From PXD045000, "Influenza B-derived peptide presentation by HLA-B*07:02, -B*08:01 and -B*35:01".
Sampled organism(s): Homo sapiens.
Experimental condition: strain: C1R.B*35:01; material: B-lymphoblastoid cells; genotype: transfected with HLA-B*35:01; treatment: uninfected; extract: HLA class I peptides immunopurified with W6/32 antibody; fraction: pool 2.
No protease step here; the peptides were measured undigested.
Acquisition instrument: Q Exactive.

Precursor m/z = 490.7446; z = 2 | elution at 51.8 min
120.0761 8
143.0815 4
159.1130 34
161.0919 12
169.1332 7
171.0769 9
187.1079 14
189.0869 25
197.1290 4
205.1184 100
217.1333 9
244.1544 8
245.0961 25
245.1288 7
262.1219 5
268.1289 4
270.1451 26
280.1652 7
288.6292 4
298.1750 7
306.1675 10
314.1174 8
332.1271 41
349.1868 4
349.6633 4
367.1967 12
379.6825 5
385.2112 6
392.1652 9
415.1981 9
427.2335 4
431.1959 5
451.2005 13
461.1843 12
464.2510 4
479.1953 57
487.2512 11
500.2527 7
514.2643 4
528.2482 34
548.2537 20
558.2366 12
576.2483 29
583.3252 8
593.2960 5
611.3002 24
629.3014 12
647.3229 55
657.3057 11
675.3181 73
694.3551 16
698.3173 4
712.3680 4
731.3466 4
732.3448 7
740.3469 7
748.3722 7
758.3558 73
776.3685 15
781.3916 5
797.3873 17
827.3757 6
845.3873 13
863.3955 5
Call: FPM[Oxidation]SPVTSV, probability 65% or PFM[Oxidation]SPVTSV, probability 35%
Two adjacent residues could be the other way round.
Neutral mass: 979.475 Da
Annotation (first sequence):
| m/z | ion |
|---|---|
| 205.1184 | y2 |
| 306.1675 | y3 |
| 245.1288 | b2 |
| 392.1652 | b3 |
| 479.1953 | b4 |
| 576.2483 | b5 |
| 675.3181 | b6 |
| 776.3685 | b7 |
| 863.3955 | b8 |
| 187.1079 | y2-H2O |
| 415.1981 | b4-CH4SO |
| 461.1843 | b4-H2O |
| 558.2366 | b5-H2O |
| 657.3057 | b6-H2O |
| 712.3680 | b7-CH4SO |
| 758.3558 | b7-H2O |
| 845.3873 | b8-H2O |
| 217.1333 | a2 |
| 451.2005 | a4 |
| 548.2537 | a5 |
| 647.3229 | a6 |
| 748.3722 | a7 |
| 161.0919 | TS-CO internal |
| 169.1332 | PV-CO internal |
| 171.0769 | TS-H2O internal |
| 189.0869 | TS internal |
| 197.1290 | PV internal |
| 245.0961 | PM[Oxidation] internal |
| 280.1652 | PVT-H2O internal |
| 298.1750 | PVT internal |
| 314.1174 | PM[Oxidation]S-H2O internal |
| 332.1271 | PM[Oxidation]S internal |
| 385.2112 | SPVT internal |
| 431.1959 | M[Oxidation]SPV internal |
| 528.2482 | PM[Oxidation]SPV internal |
| 629.3014 | PM[Oxidation]SPVT internal |